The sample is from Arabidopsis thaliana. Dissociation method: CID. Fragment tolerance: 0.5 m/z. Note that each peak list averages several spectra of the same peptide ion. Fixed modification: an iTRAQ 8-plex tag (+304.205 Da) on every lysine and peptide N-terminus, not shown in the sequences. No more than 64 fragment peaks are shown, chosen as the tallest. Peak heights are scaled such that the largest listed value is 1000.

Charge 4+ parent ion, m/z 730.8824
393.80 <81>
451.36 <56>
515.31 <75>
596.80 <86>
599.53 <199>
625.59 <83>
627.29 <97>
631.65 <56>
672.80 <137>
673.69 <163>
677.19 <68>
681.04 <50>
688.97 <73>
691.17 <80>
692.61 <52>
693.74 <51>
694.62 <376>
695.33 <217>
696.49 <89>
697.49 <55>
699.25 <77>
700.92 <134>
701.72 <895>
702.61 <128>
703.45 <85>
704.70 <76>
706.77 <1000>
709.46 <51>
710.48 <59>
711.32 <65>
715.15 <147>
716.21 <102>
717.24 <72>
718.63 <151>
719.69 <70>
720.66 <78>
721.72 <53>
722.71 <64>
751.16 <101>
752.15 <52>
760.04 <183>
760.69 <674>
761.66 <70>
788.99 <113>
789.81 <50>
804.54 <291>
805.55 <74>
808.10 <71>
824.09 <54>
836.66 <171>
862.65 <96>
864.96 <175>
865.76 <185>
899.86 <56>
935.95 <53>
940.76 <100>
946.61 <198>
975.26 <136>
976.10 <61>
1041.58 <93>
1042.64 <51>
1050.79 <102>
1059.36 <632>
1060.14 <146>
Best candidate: NQGSLPAGYGGNVGFRPGQGGNSGVLR
Certainty: 99%
Mods: only the fixed ones; Chemical formula: C118[13C]7H198N41[15N]O39; Monoisotopic mass: 2919.5007 Da; Intensity explained: 57%; Cleavages seen: 12 of 26; Protein: Eukaryotic translation initiation factor 4G (EIF4G, Q76E23); Position in protein: 996-1022; Order not fixed by the main ion series: N1-S4, P6-A7, P17-R27
Identified fragments: 599.53 = y12++; 627.29 = y6-H2O; 672.80 = y13++; 691.17 = b4; 701.72 = y14++; 706.77 = y22+++; 751.16 = y15++; 760.69 = b13++; 788.99 = b14++; 804.54 = b5; 805.55 = b5 13C; 808.10 = y16++; 836.66 = y17++; 862.65 = b15++; 864.96 = y18++; 940.76 = b16++; 946.61 = y19++; 975.26 = y20++; 1041.58 = y11; 1042.64 = y11 13C; 1059.36 = y22++